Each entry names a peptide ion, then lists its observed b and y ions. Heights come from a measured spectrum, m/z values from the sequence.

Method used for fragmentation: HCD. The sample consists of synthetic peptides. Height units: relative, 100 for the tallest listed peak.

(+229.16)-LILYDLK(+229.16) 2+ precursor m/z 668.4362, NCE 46
343.254 100 b1
376.276 27 y1
456.338 46 b2
489.360 35 y2
569.422 16 b3
604.387 8 y3
732.486 3 b4
767.450 6 y4
847.513 11 b5
880.534 4 y5
993.618 2 y6

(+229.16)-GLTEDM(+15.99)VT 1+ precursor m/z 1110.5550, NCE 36
287.192 19 b1
400.276 23 b2
501.323 18 b3
630.366 17 b4
745.393 100 b5
892.428 4 b6

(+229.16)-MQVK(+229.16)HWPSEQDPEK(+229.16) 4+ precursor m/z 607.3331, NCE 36
301.689 20 y3++
359.203 1 y4++
361.211 3 b1
361.556 8 b5+++
376.276 31 y1
423.583 7 b6+++
455.934 7 b7+++
473.301 29 b4++
484.944 4 b8+++
489.269 4 b2
505.318 25 y2
527.959 3 b9+++
541.831 86 b5++
570.645 3 b10+++
579.796 2 y8++
588.338 4 b3
602.371 100 y3
608.987 12 b11+++
634.871 39 b6++
672.835 1 y9++
683.397 2 b7++
717.398 16 y4
726.913 3 b8++
791.434 7 b9++
845.457 5 y5
855.464 3 b10++
912.977 11 b11++
945.596 4 b4
974.499 2 y6
1061.531 2 y7
1082.655 4 b5
1158.584 4 y8

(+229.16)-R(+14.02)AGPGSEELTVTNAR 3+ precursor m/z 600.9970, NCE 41
175.119 60 y1
200.647 8 b1++
236.166 2 b2++
246.156 14 y2
264.676 9 b3++
313.203 4 b4++
341.714 7 b5++
360.199 18 y3
385.230 14 b6++
400.287 5 b1
449.751 56 b7++
461.247 70 y4
471.324 2 b2
514.272 100 b8++
528.346 6 b3
560.315 56 y5
570.814 28 b9++
621.338 18 b10++
661.363 84 y6
670.872 2 b11++
682.420 4 b5
721.396 3 b12++
769.452 4 b6
774.447 33 y7
778.418 1 b13++
813.936 3 b14++
898.494 10 b7
903.489 14 y8
1027.537 14 b8
1032.532 4 y9
1119.564 2 y10
1140.621 1 b9
1176.585 3 y11
1241.669 1 b10
1273.638 1 y12
1401.697 1 y14

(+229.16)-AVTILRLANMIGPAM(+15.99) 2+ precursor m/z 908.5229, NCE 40
166.053 39 y1
237.090 24 y2
301.207 100 b1
334.143 34 y3
391.165 28 y4
400.276 47 b2
498.842 3 b7++
501.323 50 b3
534.361 7 b8++
591.382 64 b9++
614.407 64 b4
656.902 50 b10++
713.444 20 b11++
727.492 36 b5
741.955 34 b12++
790.481 9 b13++
826.000 7 b14++
883.593 9 b6
1067.714 4 b8
1181.757 12 b9
1312.797 10 b10
1425.881 4 b11
1482.903 3 b12

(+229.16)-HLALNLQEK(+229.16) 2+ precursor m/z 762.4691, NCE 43
367.229 100 b1
376.276 39 y1
389.742 1 b5++
480.313 55 b2
487.298 3 y6++
505.318 20 y2
551.350 48 b3
633.377 19 y3
664.434 17 b4
746.461 12 y4
778.477 24 b5
860.504 14 y5
891.561 7 b6
973.588 9 y6
1019.620 5 b7
1044.625 13 y7
1148.662 2 b8
1157.709 8 y8

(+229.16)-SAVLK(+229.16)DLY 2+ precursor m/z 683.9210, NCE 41
182.081 2 y1
317.202 27 b1
388.239 54 b2
479.328 9 b5++
487.308 69 b3
536.842 100 b6++
593.384 6 b7++
600.392 42 b4
767.450 24 y4
880.534 24 y5
979.603 9 y6
1050.640 8 y7

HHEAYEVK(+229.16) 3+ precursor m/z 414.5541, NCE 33
202.587 7 b3++
238.106 14 b4++
275.125 28 b2
319.638 2 b5++
376.276 100 y1
384.159 3 b6++
404.168 17 b3
475.205 36 b4
475.344 58 y2
604.387 18 y3
638.268 19 b5
767.311 11 b6

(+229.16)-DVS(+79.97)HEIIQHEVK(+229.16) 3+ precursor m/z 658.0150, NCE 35
345.197 23 b1
371.226 73 y4++
374.665 8 b4++
376.276 100 y1
435.256 7 y5++
439.186 42 b5++
444.266 9 b2
475.344 90 y2
491.798 15 y6++
495.728 23 b6++
548.340 7 y7++
552.270 5 b7++
604.387 78 y3
681.391 5 y9++
741.446 71 y4
814.424 28 y11++
982.588 12 y6
990.450 6 b6

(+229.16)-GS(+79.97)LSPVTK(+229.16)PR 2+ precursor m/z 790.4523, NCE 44
175.119 56 y1
272.172 87 y2
287.192 100 b1
415.276 5 y5++
454.190 8 b2
463.803 14 y6++
629.430 22 y3
730.477 17 y4
926.598 65 y6
1013.630 33 y7
1126.715 20 y8

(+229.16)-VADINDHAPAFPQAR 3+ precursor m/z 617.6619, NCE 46
175.119 19 y1
246.156 4 y2
329.239 25 b1
374.215 1 y3
400.276 15 b2
471.267 20 y4
497.764 4 y9++
515.303 100 b3
618.336 7 y5
628.387 19 b4
689.373 7 y6
742.430 15 b5
786.426 35 y7
857.457 54 b6
994.516 2 b7